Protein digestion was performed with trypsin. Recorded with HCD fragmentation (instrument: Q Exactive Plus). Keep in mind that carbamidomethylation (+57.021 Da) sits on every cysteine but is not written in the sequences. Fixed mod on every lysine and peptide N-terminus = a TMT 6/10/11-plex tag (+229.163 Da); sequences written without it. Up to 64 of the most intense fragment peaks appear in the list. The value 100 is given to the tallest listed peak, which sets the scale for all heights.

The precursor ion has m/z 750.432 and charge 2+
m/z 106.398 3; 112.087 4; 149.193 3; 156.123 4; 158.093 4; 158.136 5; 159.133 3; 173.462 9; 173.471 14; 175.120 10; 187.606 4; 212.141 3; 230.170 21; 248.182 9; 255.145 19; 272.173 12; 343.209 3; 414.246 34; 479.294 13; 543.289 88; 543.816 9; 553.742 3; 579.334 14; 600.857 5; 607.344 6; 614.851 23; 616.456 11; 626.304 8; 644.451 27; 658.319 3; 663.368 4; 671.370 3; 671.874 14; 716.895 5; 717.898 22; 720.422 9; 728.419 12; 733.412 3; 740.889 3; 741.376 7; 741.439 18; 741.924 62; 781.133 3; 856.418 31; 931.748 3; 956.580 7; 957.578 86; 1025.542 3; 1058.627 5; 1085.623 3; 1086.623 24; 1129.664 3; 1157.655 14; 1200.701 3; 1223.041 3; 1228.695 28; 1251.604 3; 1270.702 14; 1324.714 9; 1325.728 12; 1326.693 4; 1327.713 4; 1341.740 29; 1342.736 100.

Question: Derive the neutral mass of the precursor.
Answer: With 1.00728 as the proton mass, (m/z − 1.00728) × 2 = 1498.849 Da.

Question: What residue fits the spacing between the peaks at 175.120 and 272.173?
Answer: The match is proline (P): gap 97.053, residue mass 97.053.

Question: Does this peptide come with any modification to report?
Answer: No, none.

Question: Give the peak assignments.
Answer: imm R-NH3 (112.087), y1-NH3 (158.093), y1 (175.120), intact tag (230.170), y2-NH3 (255.145), y2 (272.173), y3 (343.209), y4 (414.246), b5++ (479.294), y5 (543.289), b6++ (543.816), b7++ (579.334), y9++ (607.344), b8++ (614.851), a2 (616.456), b2 (644.451), y6 (658.319), precursor-NH3++ (741.924), y8 (856.418), b5 (957.578), a6 (1058.627), b6 (1086.623), a7 (1129.664), b7 (1157.655), a8 (1200.701), b8 (1228.695)

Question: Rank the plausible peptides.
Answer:
1. GKPTDEAAPR, secure, 99%

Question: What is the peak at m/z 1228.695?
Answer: You are looking at b8 at m/z 1228.695, which corresponds to the first 8 residues (GKPTDEAA), charge 1+.